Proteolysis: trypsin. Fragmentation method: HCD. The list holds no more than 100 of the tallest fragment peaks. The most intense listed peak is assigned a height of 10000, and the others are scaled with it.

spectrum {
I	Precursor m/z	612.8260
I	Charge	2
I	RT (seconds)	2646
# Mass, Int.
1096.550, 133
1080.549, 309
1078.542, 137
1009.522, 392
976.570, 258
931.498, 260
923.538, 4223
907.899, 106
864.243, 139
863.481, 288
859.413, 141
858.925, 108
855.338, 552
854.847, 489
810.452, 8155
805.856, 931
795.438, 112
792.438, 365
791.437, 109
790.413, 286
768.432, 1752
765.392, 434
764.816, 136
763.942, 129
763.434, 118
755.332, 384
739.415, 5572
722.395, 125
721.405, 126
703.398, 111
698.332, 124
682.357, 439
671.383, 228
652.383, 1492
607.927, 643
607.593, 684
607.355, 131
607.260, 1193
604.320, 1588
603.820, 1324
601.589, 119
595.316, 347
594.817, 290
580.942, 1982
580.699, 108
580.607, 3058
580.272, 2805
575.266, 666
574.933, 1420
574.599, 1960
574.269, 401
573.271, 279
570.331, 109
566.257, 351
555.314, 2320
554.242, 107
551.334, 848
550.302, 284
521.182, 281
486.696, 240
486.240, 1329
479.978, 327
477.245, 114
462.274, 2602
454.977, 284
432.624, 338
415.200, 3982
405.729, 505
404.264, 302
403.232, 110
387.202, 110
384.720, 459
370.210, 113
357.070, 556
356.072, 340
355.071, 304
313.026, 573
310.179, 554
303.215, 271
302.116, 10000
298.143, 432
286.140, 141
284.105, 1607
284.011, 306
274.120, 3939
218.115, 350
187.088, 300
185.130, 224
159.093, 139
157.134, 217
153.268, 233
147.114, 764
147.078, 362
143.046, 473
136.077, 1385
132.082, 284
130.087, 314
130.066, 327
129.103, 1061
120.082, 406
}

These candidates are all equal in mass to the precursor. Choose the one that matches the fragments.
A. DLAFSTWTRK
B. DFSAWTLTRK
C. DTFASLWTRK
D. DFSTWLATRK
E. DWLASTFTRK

E
b and y ions that find a matching peak: 5 for A, 6 for B, 5 for C, 5 for D and 17 for E.

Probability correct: 0.99
Annotation:
  120.082 imm(F)
  129.103 y1-H2O
  130.087 y1-NH3
  147.114 y1
  157.134 int. LA-CO
  159.093 imm(W)
  185.130 int. LA
  274.120 a2
  284.105 b2-H2O
  302.116 b2
  303.215 y2
  370.210 y6²⁺
  387.202 a3
  404.264 y3
  405.729 y7²⁺
  415.200 b3
  462.274 y8²⁺
  486.240 b4
  551.334 y4
  555.314 y9²⁺
  573.271 b5
  603.820 precursor-H2O²⁺
  604.320 precursor-H2O²⁺ M+1
  652.383 y5
  721.405 y6-H2O
  722.395 y6-NH3
  739.415 y6
  792.438 y7-H2O
  810.452 y7
  923.538 y8
  1078.542 b9